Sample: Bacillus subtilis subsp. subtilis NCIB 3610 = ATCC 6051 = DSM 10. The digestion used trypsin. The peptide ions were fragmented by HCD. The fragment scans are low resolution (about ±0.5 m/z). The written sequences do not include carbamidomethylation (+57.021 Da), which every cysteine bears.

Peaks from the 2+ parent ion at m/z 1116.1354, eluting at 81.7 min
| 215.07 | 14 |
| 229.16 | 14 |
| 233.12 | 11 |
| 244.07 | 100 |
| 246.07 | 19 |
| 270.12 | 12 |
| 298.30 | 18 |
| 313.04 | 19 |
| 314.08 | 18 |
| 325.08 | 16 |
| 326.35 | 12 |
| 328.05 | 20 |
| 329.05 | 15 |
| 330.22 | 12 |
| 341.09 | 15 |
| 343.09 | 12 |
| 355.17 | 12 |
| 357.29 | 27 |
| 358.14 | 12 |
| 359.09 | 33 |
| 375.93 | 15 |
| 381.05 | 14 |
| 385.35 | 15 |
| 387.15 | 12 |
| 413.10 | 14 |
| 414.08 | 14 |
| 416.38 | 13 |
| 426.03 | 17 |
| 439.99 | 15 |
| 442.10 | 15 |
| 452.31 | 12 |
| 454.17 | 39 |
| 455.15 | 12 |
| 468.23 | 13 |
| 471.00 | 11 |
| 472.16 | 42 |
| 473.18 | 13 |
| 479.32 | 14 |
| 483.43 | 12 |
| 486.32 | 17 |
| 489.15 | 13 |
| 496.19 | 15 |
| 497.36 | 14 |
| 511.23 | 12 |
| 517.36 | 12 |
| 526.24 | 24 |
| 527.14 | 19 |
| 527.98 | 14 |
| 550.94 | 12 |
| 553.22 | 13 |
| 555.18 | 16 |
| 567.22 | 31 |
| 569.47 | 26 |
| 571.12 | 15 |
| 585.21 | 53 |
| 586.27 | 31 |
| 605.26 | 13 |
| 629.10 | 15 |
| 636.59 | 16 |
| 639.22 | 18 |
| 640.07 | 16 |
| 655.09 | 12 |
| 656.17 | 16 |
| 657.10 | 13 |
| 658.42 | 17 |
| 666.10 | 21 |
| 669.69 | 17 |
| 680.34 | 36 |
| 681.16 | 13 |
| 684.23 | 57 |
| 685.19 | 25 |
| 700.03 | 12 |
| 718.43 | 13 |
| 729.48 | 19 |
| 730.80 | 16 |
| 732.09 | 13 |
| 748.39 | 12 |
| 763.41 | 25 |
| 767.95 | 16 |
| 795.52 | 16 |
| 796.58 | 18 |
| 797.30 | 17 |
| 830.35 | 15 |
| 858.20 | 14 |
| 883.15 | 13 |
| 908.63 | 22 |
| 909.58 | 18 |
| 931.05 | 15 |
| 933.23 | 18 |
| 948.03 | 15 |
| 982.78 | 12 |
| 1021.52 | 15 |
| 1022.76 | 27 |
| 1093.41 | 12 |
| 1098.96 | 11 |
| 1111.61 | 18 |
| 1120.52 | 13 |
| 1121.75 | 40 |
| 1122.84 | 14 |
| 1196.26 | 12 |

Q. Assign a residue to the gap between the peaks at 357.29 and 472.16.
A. Gap of 114.87 observed, consistent with residue mass 115.03 for aspartate (D).

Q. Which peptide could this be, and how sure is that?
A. DGALDLVITNVVLLDYTGIVK
Probability correct: 0.99

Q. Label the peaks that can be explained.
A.
- y2 +VK, 246.07
- y3 +I, 359.09
- y4 +G, 416.38
- y5 +T, 517.36
- y6 +Y, 680.34
- y7 +D, 795.52
- y8 +L, 908.63
- y9 +L, 1021.52
- y10 +V, 1120.52
- b3 +DGA, 244.07
- b4 +L, 357.29
- b5 +D, 472.16
- b6 +L, 585.21
- b7 +V, 684.23
- b8 +I, 797.30
- b11 +TNV, 1111.61
- b5-H2O, 454.17
- b6-H2O, 567.22
- b5-H2O 13C, 455.15
- b5 13C, 473.18
- y6 13C, 681.16
- b7 13C, 685.19